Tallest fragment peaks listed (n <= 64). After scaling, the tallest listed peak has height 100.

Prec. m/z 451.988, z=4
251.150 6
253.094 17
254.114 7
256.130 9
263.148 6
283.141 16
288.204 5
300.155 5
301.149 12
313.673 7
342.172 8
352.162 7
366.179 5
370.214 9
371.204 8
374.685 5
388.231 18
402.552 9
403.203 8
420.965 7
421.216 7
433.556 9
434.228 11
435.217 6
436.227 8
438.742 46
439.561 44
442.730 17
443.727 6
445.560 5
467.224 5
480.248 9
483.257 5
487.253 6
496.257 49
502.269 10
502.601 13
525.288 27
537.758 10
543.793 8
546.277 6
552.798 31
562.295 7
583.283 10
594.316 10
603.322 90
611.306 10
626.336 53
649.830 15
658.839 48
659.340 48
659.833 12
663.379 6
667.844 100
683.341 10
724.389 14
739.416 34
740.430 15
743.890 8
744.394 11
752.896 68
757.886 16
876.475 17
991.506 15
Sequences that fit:
- NSVGLETLDHLTHNVR - 99%
Molecular formula: C76H125N25O26; Calculated monoisotopic mass: 1803.9228 Da; Matched intensity: 75%; Cleavages seen: 11 of 15; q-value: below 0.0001; Neutral mass: 1803.923 Da; Residues whose order the peaks leave open: N1-V3, N14-R16
Peak assignments:
* 388.23 = y3
* 525.29 = y4
* 263.15 = y4²⁺
* 626.34 = y5
* 313.67 = y5²⁺
* 739.42 = y6
* 370.21 = y6²⁺
* 876.48 = y7
* 438.74 = y7²⁺
* 991.51 = y8
* 496.26 = y8²⁺
* 552.80 = y9²⁺
* 603.32 = y10²⁺
* 402.55 = y10³⁺
* 667.84 = y11²⁺
* 445.56 = y11³⁺
* 724.39 = y12²⁺
* 483.26 = y12³⁺
* 752.90 = y13²⁺
* 502.27 = y13³⁺
* 301.15 = b3
* 371.20 = y3-NH3
* 487.25 = y8-H2O²⁺
* 543.79 = y9-H2O²⁺
* 594.32 = y10-H2O²⁺
* 658.84 = y11-H2O²⁺
* 659.34 = y11-NH3²⁺
* 743.89 = y13-H2O²⁺
* 283.14 = b3-H2O
* 683.34 = b7-H2O
* 251.15 = HL internal
* 253.09 = DH internal
* 300.16 = GLE internal
* 366.18 = LDH internal
* 467.22 = TLDH internal
* 502.60 = y13³⁺+i
* 744.39 = y13-H2O²⁺+i

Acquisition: The sample was obtained from Myxococcus xanthus. The sample: material: cells; treatment: biotin 100 µM and cephalexin 35 µg/ml; time: 4 h; medium: 1% CTT liquid medium; extract: streptavidin enrichment of biotinylated proteins, on-bead tryptic digest. Enzyme: trypsin. Mass spectrometer: Orbitrap Exploris 480. Fragmentation method: HCD.